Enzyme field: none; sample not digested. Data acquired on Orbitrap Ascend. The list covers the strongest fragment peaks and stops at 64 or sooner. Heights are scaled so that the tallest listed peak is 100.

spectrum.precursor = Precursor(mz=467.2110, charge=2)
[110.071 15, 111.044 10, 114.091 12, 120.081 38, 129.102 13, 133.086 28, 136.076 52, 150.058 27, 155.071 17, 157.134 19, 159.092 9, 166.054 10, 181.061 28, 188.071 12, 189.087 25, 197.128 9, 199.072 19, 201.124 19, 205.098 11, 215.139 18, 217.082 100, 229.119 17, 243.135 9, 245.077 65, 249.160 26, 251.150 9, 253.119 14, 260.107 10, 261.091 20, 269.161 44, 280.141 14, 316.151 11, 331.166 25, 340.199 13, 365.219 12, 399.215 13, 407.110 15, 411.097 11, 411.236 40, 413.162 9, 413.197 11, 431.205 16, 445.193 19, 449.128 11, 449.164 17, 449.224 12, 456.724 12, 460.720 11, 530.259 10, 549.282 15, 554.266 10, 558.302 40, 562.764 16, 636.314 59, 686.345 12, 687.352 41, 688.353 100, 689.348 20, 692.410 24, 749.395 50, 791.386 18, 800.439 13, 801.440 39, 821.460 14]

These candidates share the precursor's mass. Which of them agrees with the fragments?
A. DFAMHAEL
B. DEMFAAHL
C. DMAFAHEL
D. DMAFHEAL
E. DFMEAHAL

B.

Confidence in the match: very strong
Peak labels: 110.071 is imm H | 114.091 is y1-H2O | 120.081 is imm F | 217.082 is a2 | 245.077 is b2 | 251.150 is y2-H2O | 269.161 is y2 | 280.141 is internal AAH | 340.199 is y3 | 411.236 is y4 | 558.302 is y5 | 689.348 is y6